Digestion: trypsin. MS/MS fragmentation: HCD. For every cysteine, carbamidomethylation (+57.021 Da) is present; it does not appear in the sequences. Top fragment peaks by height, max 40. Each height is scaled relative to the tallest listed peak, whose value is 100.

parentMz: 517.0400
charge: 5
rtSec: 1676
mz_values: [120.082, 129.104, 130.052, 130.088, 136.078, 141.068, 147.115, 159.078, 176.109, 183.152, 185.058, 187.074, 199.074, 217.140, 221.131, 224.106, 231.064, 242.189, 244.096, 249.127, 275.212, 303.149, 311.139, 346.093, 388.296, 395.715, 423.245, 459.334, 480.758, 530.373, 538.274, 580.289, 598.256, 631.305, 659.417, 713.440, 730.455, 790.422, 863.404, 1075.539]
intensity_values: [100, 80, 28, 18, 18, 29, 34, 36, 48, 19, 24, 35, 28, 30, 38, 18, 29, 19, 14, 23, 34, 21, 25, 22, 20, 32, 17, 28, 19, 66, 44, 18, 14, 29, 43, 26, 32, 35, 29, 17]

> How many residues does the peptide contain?
Length: 24 residues.

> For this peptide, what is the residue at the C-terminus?
It is lysine (K).

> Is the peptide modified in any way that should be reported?
No modifications to list.

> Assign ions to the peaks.
imm(F) 120.082
y(1)-H2O 129.104
y(5) 530.373
y(10)++ 538.274
y(6) 659.417
a(2) 221.131
int EG-CO 159.078
int EG 187.074
y(2) 275.212
y(1) 147.115
y(7) 730.455
b(7) 863.404
y(12)++ 631.305
int DD 231.064
y(4) 459.334
b(2) 249.127
int DDD 346.093
y(3) 388.296
int LK 242.189
y(9)++ 480.758
y(1)-NH3 130.088
y(8)++ 423.245
y(10) 1075.539
int DQ 244.096

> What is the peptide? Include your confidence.
FTDKDQQPSGSEGEDDDAEAALKK, 99%

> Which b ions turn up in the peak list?
b2 and b7.